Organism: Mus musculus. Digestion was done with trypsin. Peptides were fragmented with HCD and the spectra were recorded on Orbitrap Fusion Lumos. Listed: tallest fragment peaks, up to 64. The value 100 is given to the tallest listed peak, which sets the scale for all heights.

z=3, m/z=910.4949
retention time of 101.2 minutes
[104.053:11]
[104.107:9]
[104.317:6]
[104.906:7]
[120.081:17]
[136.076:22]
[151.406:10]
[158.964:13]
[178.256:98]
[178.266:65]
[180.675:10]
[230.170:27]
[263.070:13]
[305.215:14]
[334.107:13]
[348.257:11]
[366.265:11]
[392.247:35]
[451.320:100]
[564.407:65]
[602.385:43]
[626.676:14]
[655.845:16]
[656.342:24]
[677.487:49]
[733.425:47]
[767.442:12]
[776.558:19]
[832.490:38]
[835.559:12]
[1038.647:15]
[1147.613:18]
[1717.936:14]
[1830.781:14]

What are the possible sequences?
[TMTpro]-SPLMVNSNYYAM[Oxidation]DFVLIK[TMTpro] (confidence 0.99)

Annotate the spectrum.
451.32 (y1) | 564.41 (y2) | 677.49 (y3) | 733.43 (b4) | 602.39 (b3) | 832.49 (b5) | 392.25 (b1) | 136.08 (imm. Y) | 776.56 (y4) | 1147.61 (b8) | 120.08 (imm. F) | 1038.65 (y6) | 305.22 (whole tag) | 334.11 (internal AM[Oxidation]D) | 263.07 (internal M[Oxidation]D) | 104.05 (imm. M)

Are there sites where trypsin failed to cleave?
There are none.

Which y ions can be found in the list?
y1, y2, y3, y4 and y6.

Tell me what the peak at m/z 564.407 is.
The identity of the m/z 564.407 peak is y2: the last 2 residues (IK), charge 1+.